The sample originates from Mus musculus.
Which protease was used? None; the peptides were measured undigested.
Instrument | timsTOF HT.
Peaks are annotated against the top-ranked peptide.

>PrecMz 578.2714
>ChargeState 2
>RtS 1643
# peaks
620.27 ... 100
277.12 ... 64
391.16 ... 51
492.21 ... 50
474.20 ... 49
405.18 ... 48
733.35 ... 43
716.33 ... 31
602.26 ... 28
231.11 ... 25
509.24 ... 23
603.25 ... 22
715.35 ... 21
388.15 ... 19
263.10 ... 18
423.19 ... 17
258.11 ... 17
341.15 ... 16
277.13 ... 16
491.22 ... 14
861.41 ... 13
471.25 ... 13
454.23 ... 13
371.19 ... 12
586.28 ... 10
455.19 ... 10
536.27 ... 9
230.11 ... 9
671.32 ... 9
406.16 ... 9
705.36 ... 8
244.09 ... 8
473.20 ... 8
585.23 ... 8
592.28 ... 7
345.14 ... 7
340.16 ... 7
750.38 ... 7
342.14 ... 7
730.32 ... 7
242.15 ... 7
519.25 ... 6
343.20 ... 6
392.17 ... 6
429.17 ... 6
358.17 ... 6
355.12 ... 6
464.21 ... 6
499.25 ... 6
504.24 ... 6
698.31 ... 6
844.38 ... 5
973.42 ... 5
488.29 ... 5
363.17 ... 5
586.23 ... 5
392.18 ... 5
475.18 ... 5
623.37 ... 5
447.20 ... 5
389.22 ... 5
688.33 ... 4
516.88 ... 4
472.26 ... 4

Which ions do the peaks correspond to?
b5 at 620.27; y2-H2O at 277.12; b3 at 391.16; b4 at 492.21; b4-H2O at 474.20; y3-H2O at 405.18; b6 at 733.35; b6-NH3 at 716.33; b5-H2O at 602.26; b5-NH3 at 603.25; b6-H2O at 715.35; y3 at 423.19; int QE at 258.11; b7 at 861.41; int IQE at 371.19; y4 at 536.27; int QT at 230.11; y3-NH3 at 406.16; a6 at 705.36; int DQTQ at 473.20; a5 at 592.28; int DQT at 345.14; int QTQ-H2O at 340.16; int QI at 242.15; y4-NH3 at 519.25; int TQI at 343.20; int QTQ at 358.17; a4 at 464.21; int QIQE at 499.25; b7-NH3 at 844.38; b8-NH3 at 973.42; a3 at 363.17; b4-NH3 at 475.18

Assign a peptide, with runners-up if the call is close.
FDQTQIQEF (confident)

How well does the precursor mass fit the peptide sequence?
Computed m/z 578.2695, giving +3.3 ppm error.

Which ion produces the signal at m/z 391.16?
m/z 391.16 is b3: the first 3 residues (FDQ), charge 1+.